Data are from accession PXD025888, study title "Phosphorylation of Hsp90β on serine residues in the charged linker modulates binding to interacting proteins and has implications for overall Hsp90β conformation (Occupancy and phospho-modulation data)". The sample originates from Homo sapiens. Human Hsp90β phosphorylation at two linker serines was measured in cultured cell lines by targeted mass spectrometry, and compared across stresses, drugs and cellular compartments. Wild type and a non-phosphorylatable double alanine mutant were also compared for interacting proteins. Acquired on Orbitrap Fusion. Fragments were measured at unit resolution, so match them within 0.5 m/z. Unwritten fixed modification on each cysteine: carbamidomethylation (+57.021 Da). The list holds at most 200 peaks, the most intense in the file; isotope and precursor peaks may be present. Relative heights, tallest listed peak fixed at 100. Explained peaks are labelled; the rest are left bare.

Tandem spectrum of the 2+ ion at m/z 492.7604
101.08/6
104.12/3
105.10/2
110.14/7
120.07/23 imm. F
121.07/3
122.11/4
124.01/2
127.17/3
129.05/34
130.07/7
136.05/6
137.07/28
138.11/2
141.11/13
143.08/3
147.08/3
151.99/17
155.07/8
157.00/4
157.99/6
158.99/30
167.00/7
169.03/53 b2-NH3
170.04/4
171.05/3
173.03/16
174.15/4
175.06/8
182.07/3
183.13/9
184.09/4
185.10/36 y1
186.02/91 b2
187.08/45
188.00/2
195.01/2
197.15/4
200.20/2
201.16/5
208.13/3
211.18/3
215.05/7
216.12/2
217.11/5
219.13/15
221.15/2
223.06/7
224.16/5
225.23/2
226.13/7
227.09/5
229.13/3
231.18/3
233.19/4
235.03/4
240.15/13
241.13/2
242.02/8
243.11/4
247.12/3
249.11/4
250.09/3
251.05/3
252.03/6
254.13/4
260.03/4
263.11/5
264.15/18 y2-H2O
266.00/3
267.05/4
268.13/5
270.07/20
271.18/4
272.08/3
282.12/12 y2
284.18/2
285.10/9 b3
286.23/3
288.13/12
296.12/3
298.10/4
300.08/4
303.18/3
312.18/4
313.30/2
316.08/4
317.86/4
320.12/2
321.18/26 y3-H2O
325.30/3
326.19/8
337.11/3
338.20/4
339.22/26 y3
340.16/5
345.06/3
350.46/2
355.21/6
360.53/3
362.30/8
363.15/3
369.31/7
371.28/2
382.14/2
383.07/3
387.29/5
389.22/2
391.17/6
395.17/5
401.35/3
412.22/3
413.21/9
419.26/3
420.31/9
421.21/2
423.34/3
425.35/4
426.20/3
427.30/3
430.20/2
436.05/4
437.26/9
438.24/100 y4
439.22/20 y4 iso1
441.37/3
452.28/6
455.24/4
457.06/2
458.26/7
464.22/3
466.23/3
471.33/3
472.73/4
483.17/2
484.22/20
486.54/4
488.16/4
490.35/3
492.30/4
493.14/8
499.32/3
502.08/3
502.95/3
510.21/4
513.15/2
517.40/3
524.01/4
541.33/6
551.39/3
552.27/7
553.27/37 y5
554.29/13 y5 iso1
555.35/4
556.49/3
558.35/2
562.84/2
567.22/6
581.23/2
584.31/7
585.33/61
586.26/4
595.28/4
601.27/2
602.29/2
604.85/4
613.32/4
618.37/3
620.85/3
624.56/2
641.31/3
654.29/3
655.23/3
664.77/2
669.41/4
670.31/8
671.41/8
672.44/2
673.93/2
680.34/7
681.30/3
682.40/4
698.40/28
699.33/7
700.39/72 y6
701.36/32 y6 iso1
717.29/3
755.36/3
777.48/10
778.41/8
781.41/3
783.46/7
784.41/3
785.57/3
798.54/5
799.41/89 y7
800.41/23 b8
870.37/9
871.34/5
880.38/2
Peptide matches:
- GQVFDVGPR(+10.01) (prob. 99%)
Mass error: -0.2 ppm
Share of listed intensity explained: 39%
Protein: Mitogen-activated protein kinase 1 (MAPK1, P28482)
Taxon: Homo sapiens